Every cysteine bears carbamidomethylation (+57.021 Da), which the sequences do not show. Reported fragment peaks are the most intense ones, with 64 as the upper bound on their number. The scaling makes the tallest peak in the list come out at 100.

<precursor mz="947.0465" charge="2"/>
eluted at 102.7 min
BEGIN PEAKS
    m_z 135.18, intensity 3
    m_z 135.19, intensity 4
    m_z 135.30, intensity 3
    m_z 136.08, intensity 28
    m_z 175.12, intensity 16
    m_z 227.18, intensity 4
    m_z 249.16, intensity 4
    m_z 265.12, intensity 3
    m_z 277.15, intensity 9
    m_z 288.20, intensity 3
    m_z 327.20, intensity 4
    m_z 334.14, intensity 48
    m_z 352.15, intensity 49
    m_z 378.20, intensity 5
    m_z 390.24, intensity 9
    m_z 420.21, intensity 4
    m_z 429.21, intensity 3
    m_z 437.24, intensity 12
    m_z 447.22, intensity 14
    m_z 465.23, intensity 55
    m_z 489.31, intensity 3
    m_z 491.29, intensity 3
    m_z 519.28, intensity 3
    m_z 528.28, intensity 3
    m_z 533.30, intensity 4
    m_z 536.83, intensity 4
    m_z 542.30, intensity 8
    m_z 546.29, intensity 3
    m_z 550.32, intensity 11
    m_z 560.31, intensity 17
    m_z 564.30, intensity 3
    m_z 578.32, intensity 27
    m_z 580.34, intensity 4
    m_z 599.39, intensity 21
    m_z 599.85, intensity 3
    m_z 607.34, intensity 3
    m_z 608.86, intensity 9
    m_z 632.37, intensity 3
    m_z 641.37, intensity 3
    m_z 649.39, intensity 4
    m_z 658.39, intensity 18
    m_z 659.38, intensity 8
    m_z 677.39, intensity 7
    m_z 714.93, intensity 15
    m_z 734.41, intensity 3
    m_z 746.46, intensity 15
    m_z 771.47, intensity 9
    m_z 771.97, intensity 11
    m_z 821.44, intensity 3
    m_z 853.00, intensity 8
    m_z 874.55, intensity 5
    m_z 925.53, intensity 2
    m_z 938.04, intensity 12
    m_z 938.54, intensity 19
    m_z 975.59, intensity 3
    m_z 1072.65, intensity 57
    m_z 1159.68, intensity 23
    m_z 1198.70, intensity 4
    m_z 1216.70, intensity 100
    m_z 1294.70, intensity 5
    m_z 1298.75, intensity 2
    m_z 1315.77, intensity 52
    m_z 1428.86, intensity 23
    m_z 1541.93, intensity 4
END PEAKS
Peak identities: 136.08: Y immonium, 175.12: y1, 227.18: internal LL, 249.16: internal YL-CO, 265.12: internal TY, 277.15: internal YL, 288.20: y2, 327.20: internal PTK, 334.14: b3-H2O, 352.15: b3, 378.20: internal TYL, 390.24: internal YLL, 437.24: a4, 447.22: b4-H2O, 465.23: b4, 489.31: internal YLLV, 491.29: internal TYLL, 536.83: y9^2, 550.32: a5, 560.31: b5-H2O, 578.32: b5, 580.34: y10^2, 599.39: y5, 599.85: y11-H2O^2, 608.86: y11^2, 649.39: y12-H2O^2, 658.39: y12^2, 659.38: b6-H2O, 677.39: b6, 714.93: y13^2, 734.41: b7, 746.46: y6, 771.47: y14^2, 771.97: y14^2 13C, 821.44: b8, 853.00: y15^2, 874.55: y7, 938.04: p-H2O^2, 938.54: p-H2O^2 13C, 975.59: y8, 1072.65: y9, 1159.68: y10, 1198.70: y11-H2O, 1216.70: y11, 1294.70: b12, 1298.75: y12-NH3, 1315.77: y12, 1428.86: y13, 1541.93: y14
Likeliest peptide: STYLLVGSPTKFPTLIR
Reliability: 99%
Precursor mass error: +0.7 ppm | Matched intensity: 94% | Source protein: Peptidase S9 prolyl oligopeptidase catalytic domain-containing protein (NEMVEDRAFT_v1g163628, A7RWV1) | Location: 341-357 | Measured neutral mass: 1892.078 Da

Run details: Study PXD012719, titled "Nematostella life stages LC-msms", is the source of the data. The sample comes from Nematostella vectensis. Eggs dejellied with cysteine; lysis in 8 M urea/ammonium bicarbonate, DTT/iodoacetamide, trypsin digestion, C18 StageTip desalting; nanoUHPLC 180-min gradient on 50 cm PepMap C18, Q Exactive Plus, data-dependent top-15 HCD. Proteins were digested with trypsin. The method of fragmentation was HCD.